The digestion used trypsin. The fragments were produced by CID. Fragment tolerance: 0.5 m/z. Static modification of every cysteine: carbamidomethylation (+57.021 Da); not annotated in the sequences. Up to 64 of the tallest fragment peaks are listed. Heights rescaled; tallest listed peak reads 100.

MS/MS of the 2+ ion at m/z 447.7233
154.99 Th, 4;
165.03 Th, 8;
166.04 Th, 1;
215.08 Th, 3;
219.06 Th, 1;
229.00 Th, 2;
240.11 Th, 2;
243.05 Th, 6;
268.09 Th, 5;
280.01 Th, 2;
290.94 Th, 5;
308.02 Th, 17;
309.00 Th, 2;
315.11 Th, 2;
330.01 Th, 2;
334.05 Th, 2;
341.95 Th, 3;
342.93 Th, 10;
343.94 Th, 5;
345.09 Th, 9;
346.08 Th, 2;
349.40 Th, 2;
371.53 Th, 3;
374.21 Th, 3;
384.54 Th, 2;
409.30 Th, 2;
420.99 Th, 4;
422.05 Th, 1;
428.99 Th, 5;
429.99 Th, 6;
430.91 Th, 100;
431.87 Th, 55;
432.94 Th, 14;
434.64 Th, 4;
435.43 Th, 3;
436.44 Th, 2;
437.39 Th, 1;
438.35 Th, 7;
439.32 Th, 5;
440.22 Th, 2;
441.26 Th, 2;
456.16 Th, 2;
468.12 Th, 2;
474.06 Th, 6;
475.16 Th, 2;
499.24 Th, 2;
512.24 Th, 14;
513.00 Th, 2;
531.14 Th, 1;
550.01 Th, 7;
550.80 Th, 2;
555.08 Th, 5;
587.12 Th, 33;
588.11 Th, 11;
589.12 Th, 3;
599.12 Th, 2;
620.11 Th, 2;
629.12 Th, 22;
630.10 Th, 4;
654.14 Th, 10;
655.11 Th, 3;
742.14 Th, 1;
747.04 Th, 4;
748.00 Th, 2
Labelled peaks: 345.09 = y(3) +PTK | 474.06 = y(4) +E | 587.12 = y(5) +L | 308.02 = b(2) +FC | 420.99 = b(3) +L | 550.01 = b(4) +E | 629.12 = b(5)-H2O | 422.05 = b(3) 13C | 475.16 = y(4) 13C | 588.11 = y(5) 13C | 630.10 = b(5)-H2O 13C
Putative IDs:
#1 FCLEPTK (95%)
Explained intensity: 25%
Backbone bonds with an ion: 3 of 6
Observed mass: 893.432 Da
Order taken from the database: F1-C2, P5-K7